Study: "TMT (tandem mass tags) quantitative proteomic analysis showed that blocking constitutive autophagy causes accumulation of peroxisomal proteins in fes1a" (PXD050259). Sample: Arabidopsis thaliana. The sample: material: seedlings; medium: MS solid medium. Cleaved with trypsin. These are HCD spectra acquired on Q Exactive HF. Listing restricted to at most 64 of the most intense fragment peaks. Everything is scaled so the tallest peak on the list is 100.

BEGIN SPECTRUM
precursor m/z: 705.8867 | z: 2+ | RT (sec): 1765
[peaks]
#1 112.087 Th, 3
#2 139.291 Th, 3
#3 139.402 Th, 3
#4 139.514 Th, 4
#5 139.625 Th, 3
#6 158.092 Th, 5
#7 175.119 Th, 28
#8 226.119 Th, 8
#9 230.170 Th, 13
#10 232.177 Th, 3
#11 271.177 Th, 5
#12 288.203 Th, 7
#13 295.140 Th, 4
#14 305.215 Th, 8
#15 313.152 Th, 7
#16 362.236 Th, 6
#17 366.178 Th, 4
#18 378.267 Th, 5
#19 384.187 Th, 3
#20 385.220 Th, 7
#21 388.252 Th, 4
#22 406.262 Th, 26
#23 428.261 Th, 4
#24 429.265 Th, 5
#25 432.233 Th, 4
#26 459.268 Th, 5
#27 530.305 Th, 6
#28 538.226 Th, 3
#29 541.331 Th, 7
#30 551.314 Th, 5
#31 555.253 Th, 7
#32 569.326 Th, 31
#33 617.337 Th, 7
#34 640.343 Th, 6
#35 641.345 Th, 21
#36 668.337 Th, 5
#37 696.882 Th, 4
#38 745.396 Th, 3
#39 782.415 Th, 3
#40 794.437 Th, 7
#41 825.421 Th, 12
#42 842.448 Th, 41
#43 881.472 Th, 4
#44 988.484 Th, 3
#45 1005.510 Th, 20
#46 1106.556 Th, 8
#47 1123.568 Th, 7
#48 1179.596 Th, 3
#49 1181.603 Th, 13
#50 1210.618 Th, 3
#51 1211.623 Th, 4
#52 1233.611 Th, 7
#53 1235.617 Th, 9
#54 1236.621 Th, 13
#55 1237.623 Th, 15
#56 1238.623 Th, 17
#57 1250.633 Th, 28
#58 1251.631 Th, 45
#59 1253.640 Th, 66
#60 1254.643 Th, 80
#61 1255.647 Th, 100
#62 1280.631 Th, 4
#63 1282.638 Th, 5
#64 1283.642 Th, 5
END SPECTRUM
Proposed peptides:
1. (tmtpro)-TYPQSAGNIR (0.99)
Modifications: a TMTpro tag on the N-terminus
Chemical formula: C55[13C]7H100N16[15N]2O19
Theoretical neutral mass: 1409.7588 Da
Mass error: +0.1 ppm
Matched intensity: 34%
Bonds covered: 8 of 9
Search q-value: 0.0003
Annotation:
ion	m/z
y1 +R	175.119
y2 +I	288.203
y4 +GN	459.268
y5 +A	530.305
y6 +S	617.337
y7 +Q	745.396
y8 +P	842.448
y9 +Y	1005.510
b1 +(tmtpro)-T	406.262
b2 +Y	569.326
b4 +PQ	794.437
b5 +S	881.472
b8 +AGN	1123.568
y1-NH3	158.092
y2-NH3	271.177
y3-NH3	385.220
y8-NH3	825.421
y9-NH3	988.484
b2-H2O	551.314
a1	378.267
a2	541.331
precursor-H2O++	696.882
int. PQS-H2O	295.140
int. PQS	313.152
int. PQSA	384.187
int. PQSAGN	555.253
imm(R-NH3)	112.087
tag ion	305.215